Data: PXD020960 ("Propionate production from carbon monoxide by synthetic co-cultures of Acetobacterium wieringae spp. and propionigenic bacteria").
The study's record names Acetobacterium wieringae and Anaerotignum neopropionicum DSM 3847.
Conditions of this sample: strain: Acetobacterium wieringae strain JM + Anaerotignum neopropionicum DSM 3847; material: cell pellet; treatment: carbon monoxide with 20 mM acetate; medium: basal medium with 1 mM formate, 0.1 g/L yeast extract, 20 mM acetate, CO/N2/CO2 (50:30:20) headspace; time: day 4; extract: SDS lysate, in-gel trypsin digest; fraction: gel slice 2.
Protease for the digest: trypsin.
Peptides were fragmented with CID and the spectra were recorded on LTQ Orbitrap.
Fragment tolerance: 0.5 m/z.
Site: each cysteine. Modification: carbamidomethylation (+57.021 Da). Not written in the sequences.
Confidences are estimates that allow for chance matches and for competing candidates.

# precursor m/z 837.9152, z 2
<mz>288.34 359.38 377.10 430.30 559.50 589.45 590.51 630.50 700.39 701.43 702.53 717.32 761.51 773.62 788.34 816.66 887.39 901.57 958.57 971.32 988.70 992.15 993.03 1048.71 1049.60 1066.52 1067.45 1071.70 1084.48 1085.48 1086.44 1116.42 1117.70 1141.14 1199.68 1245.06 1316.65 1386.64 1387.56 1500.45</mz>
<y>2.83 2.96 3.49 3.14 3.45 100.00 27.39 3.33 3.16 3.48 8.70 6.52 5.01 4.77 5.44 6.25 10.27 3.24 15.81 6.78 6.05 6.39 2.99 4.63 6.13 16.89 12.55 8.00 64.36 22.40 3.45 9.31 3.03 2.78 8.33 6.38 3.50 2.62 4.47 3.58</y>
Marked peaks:
m/z 288.34: y2
m/z 359.38: y3
m/z 430.30: y4
m/z 559.50: y5
m/z 630.50: y6
m/z 701.43: y7
m/z 887.39: y9
m/z 958.57: y10
m/z 1071.70: y11
m/z 1199.68: y12
m/z 377.10: b3
m/z 717.32: b6
m/z 788.34: b7
m/z 1116.42: b11
m/z 1316.65: b13
m/z 1387.56: b14
m/z 700.39: b6-NH3
Call: DNM[Oxidation]VQIAADAAEAAIR
Estimated confidence: very strong
Molecular formula: C68H115N21O26S; Matched intensity: 23%; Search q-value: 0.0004; Protein: Propanediol dehydratase large subunit (pduC, A0A1F2PG46); Organism: Acetobacterium wieringae; Order taken from the database: D1-M3, A8-D9, I15-R16